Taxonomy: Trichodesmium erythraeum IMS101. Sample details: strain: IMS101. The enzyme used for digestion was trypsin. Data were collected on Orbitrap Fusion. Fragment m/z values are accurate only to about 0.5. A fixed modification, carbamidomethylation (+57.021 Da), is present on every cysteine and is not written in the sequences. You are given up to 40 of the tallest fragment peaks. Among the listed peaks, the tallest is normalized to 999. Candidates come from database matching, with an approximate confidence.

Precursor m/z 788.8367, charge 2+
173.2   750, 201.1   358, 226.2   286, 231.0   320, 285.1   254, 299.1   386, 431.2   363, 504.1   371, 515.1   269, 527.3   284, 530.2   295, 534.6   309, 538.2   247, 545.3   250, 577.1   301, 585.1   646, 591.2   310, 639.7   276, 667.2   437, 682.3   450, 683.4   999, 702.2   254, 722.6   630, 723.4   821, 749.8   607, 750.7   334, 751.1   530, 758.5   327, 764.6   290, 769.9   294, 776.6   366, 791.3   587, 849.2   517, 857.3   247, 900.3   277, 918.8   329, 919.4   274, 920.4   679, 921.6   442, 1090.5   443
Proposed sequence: SLDDVM(ox)YQM(ox)WEK (high, 90%)
Mass error: +0.2 ppm | Explained intensity: 12% | Backbone bonds with an ion: 4 of 11 | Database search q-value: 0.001 | Protein match: Peptidase M61 (Tery_1038, Q117B4) | Location: 416-427 | Organism: Trichodesmium erythraeum | Observed mass: 1575.659 Da | Order taken from the database: S1-L2, Y7-K12
Peak annotations: 173.2 a2, 201.1 b2, 431.2 b4, 530.2 b5, 900.3 y6